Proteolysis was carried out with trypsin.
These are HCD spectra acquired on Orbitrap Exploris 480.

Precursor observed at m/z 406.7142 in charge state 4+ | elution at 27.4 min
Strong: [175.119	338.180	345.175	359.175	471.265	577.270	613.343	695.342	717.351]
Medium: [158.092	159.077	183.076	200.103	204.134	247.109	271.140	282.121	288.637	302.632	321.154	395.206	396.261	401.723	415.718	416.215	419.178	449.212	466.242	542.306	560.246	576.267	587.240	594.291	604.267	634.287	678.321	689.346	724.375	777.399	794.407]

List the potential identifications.
* INAHSGHLVTQQYR: confident

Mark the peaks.
- y1-NH3, 158.09
- y1, 175.12
- HSG internal, 282.12
- y2-NH3, 321.15
- y2, 338.18
- b7++, 359.18
- SGHL internal, 395.21
- b8++, 415.72
- HSGH internal, 419.18
- y3-NH3, 449.21
- y3, 466.24
- y4-NH3, 577.27
- y4, 594.29
- y5-NH3, 678.32
- a7, 689.35
- y5, 695.34
- b7, 717.35
- y6-NH3, 777.40
- y6, 794.41

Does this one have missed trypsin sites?
No site was missed.

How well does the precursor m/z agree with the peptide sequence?
Calculated m/z: 406.7142; error: 0.0 ppm.

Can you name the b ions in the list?
b7 and b8.